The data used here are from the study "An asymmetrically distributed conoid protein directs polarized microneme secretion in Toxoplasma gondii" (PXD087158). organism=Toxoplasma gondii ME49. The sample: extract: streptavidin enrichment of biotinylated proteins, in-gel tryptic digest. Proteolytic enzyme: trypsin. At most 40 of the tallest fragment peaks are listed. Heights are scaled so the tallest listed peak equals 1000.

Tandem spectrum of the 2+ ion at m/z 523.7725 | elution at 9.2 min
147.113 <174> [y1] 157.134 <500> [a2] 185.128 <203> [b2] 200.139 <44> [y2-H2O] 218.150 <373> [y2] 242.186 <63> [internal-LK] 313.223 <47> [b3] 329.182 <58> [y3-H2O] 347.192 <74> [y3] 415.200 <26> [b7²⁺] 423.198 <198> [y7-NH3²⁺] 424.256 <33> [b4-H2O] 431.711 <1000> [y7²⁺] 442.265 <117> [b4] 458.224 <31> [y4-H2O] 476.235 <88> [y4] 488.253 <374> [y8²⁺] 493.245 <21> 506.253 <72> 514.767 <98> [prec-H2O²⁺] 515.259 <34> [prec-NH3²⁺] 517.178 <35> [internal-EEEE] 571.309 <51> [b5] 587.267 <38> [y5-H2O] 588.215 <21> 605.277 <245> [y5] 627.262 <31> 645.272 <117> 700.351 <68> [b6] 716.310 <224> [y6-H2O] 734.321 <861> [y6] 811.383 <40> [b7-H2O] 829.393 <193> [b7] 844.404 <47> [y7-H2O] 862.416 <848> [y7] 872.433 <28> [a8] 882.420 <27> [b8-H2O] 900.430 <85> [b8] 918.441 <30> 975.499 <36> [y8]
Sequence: ALKEEEEAK (very strong)
Modified residues: none | Monoisotopic mass: 1045.5292 Da | Mass error: +1.2 ppm | Intensity explained: 96% | Cleavages seen: 8 of 8 | Source protein: Splicing factor Cactin (TGME49_244380, S8GPP8) | Organism: Toxoplasma gondii | Neutral mass: 1045.530 Da | Stretches of unproven order: none